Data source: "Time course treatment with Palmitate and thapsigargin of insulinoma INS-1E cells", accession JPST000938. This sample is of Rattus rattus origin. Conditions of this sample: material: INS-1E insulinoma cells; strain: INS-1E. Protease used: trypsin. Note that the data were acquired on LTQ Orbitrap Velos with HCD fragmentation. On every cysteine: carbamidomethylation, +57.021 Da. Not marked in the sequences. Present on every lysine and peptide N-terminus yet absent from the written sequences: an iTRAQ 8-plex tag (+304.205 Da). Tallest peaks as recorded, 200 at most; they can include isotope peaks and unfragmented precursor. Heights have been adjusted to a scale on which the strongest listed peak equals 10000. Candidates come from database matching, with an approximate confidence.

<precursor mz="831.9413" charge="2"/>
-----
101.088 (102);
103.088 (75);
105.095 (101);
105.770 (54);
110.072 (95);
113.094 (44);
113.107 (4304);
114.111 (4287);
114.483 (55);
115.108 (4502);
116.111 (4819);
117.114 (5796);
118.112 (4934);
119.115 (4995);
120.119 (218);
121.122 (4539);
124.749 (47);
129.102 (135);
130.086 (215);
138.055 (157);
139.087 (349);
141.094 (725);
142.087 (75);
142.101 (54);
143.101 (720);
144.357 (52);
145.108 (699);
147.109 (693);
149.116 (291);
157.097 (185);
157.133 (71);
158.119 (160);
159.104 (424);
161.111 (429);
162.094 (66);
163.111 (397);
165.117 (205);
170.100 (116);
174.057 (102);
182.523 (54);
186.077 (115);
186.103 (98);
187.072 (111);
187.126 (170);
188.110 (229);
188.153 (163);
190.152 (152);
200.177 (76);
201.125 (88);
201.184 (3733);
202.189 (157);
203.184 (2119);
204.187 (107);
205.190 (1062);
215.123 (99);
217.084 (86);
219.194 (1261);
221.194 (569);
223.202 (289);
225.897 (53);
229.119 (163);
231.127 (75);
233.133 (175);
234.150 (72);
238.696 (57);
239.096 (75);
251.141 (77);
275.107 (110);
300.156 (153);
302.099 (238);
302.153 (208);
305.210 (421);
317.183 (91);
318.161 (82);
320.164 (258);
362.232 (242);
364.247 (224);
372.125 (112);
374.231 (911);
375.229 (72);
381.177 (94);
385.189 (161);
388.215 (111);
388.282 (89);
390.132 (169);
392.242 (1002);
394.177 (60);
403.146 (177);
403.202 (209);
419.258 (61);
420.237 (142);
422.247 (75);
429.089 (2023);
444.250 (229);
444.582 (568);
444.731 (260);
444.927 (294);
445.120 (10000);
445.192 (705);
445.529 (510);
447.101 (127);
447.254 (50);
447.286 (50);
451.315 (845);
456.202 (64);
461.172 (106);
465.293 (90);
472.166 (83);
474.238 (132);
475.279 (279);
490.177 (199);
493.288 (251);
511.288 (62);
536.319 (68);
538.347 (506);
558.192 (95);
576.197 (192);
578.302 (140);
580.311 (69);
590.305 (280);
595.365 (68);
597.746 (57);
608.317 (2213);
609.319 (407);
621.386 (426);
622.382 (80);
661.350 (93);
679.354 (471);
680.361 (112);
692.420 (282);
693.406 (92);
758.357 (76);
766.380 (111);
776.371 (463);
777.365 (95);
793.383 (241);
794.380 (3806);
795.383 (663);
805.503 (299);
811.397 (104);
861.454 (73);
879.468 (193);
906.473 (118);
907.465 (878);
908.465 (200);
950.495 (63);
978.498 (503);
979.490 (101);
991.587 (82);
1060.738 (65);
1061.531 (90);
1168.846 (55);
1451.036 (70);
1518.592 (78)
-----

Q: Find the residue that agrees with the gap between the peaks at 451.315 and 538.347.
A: Difference 87.032, in line with serine (S) (residue mass 87.032).

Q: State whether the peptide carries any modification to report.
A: Yes: oxidation on M8.

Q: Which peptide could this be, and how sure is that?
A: {"STDADLAM(ox)SK": 0.99}

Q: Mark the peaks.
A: reporter ion (113.107) | reporter ion (114.111) | reporter ion (115.108) | reporter ion (116.111) | reporter ion (117.114) | reporter ion (118.112) | reporter ion (119.115) | reporter ion (120.119) | reporter ion (121.122) | int. ADL (300.156) | int. DAD (302.099) | intact tag (305.210) | a1 (364.247) | b1 (392.242) | int. TDAD (403.146) | y1 (451.315) | a2 (465.293) | b2-H2O (475.279) | b2 (493.288) | y2 (538.347) | b3-H2O (590.305) | b3 (608.317) | b3 13C (609.319) | y3-CH4SO (621.386) | y3-CH4SO 13C (622.382) | b4-H2O (661.350) | b4 (679.354) | b4 13C (680.361) | y4-CH4SO (692.420) | a5 (766.380) | b5-H2O (776.371) | b5-H2O 13C (777.365) | b5 (794.380) | b5 13C (795.383) | y5-CH4SO (805.503) | a6 (879.468) | b6 (907.465) | b6 13C (908.465) | a7 (950.495) | b7 (978.498) | b7 13C (979.490) | b8-CH4SO (1061.531)

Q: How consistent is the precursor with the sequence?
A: Theoretical m/z 831.9451; mass error -4.5 ppm.

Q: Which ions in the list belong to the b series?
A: b1, b2, b3, b4, b5, b6 and b7.